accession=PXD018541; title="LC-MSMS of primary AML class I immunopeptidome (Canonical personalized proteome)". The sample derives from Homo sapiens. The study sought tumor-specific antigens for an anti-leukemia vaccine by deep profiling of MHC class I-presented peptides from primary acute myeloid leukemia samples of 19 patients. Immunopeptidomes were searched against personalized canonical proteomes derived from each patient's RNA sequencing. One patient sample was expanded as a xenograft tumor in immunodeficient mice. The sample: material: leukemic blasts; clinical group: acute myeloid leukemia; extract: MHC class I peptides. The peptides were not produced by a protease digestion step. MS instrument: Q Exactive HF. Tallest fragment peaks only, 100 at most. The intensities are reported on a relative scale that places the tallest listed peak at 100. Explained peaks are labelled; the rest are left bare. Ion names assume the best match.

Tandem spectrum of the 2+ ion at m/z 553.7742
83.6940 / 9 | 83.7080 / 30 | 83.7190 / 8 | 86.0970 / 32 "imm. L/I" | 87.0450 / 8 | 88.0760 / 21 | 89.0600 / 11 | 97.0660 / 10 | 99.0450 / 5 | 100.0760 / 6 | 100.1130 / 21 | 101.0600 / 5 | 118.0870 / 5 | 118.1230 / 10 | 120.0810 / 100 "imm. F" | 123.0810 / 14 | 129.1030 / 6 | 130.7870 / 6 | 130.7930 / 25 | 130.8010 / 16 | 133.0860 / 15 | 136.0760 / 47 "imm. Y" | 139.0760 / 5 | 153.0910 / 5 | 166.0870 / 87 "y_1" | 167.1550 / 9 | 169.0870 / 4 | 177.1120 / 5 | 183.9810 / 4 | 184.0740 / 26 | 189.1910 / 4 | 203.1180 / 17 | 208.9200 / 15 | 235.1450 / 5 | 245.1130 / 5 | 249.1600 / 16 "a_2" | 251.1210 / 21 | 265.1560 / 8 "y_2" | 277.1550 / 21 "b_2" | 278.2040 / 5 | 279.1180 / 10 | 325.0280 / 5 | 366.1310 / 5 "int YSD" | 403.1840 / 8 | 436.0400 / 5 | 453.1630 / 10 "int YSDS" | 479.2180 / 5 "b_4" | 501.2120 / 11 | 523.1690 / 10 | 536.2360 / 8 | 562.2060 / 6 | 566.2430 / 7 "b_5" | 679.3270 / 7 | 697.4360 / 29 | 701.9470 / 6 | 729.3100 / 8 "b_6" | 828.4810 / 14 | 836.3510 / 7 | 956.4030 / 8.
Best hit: LYSDSYLVF
ID confidence: low, 60%
Alternative assignments: IYISSDYVF (low, 40%)
Different peptides fit this precursor.
Observed mass: 1105.534 Da